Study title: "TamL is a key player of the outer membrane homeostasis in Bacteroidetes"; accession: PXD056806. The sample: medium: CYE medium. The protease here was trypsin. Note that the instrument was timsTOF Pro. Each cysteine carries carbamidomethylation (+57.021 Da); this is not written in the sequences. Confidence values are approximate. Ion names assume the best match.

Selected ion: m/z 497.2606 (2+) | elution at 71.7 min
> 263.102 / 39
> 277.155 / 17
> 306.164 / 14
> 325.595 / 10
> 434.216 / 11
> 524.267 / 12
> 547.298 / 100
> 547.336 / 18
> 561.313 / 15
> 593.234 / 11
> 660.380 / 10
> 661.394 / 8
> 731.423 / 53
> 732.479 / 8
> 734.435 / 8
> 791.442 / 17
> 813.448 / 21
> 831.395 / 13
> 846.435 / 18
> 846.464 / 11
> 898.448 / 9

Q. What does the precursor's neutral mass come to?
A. M = (m/z − 1.00728) × 2 = 992.507 Da.

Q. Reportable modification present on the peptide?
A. Negative.

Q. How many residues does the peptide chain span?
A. Length: 8 residues.

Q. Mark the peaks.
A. 306.164 y2, 434.216 y3, 547.298 y4, 660.380 y5, 731.423 y6, 846.464 y7, 263.102 b2

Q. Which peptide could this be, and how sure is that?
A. {"FDALLQMR": "very high, 99%"}